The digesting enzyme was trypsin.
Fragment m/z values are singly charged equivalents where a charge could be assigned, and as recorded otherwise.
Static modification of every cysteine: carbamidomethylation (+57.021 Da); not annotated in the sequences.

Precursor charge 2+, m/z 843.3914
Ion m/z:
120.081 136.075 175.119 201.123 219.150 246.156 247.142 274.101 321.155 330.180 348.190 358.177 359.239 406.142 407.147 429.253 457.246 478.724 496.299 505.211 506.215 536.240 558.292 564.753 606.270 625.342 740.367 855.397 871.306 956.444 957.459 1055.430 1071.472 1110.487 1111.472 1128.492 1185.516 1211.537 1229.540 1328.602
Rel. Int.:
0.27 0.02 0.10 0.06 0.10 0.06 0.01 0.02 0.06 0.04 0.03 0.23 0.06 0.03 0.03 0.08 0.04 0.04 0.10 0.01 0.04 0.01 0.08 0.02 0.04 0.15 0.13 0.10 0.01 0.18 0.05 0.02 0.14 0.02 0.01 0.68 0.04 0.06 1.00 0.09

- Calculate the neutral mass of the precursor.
  Result 1684.768 Da; calc: (m/z − 1.00728) × 2.

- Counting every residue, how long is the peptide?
  It contains 15 residues.

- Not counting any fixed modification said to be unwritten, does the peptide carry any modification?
  Yes. The peptide carries the following: cyclisation to pyroglutamate on the N-terminus.

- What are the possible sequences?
  [Gln->pyro-Glu]-QVFVTGDTDDEHLAR [99%]

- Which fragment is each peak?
  Imm-F = 120.08, y1 = 175.12, internal VT = 201.12, internal VF-CO = 219.15, y2 = 246.16, internal VF = 247.14, internal TGD = 274.10, a3 = 330.18, internal FVT = 348.19, b3 = 358.18, y3 = 359.24, a4 = 429.25, b4 = 457.25, y8++ = 478.72, y4 = 496.30, y9++ = 536.24, b5 = 558.29, y10++ = 564.75, y11-H2O++ = 606.27, y5 = 625.34, y6 = 740.37, y7 = 855.40, y8 = 956.44, y9 = 1071.47, y10-H2O = 1110.49, y10-NH3 = 1111.47, y10 = 1128.49, y11-H2O = 1211.54, y11 = 1229.54, y12 = 1328.60

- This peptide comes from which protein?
  glutamate synthase (NADH) (LOC113502498, A0A7E5WIC2, Trichoplusia ni), residues 149 to 163.